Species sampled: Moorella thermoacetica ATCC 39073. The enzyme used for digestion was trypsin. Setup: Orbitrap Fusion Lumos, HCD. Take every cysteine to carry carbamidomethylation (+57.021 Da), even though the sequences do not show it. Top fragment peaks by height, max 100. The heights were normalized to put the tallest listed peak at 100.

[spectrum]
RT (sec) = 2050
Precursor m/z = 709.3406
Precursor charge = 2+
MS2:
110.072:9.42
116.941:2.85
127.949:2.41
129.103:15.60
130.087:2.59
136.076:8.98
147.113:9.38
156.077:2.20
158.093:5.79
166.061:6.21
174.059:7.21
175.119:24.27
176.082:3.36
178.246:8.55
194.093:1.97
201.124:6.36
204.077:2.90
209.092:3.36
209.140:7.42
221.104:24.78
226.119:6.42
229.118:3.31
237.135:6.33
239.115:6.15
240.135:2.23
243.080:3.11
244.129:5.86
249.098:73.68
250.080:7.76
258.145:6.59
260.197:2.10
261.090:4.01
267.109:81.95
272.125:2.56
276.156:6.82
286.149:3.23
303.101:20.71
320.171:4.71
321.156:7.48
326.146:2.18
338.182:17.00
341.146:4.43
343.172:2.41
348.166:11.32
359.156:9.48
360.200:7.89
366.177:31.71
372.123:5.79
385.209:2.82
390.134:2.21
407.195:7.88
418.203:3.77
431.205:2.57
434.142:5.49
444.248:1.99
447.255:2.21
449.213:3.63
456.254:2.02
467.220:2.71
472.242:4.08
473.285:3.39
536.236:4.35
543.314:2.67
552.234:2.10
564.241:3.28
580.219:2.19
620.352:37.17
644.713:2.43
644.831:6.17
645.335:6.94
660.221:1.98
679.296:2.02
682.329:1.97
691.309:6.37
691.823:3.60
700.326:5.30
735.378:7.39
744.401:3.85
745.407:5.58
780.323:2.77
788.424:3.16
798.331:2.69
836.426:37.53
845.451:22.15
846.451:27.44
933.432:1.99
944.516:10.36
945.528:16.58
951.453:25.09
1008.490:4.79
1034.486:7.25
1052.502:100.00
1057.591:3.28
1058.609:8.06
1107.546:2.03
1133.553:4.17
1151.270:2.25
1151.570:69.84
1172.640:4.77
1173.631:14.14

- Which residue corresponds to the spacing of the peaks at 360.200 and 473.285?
  The interval measures 113.085 and matches leucine or isoleucine (L/I), residue mass 113.084.

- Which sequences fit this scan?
  EHVTDTDFIGQR
Posterior probability: 99%

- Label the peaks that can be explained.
  imm(H) 110.072
y1-NH3+ 158.093
y1+ 175.119
int VT 201.124
int HV-CO 209.140
int HV 237.135
a2+ 239.115
b2-H2O+ 249.098
b2+ 267.109
y2-NH3+ 286.149
a3+ 338.182
y3-NH3+ 343.172
b3-H2O+ 348.166
y3+ 360.200
b3+ 366.177
b4-H2O+ 449.213
y4-NH3+ 456.254
b4+ 467.220
y4+ 473.285
b5-H2O+ 564.241
y5+ 620.352
y6+ 735.378
b7-H2O+ 780.323
b7+ 798.331
y7+ 836.426
y8+ 951.453
y9-H2O+ 1034.486
y9+ 1052.502
y10-H2O+ 1133.553
y10+ 1151.570

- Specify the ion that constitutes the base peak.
  The peak at m/z 1052.502 is the ion y9+, which here means the last 9 residues (TDTDFIGQR), charge 1+.

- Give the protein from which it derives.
  Succinyl-CoA synthetase (ADP-forming) beta subunit (Moth_0397, Q2RLF8), residues 392 to 403; the same sequence is also encoded elsewhere (other genes: 1).

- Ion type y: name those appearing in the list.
  y1, y3, y4, y5, y6, y7, y8, y9 and y10.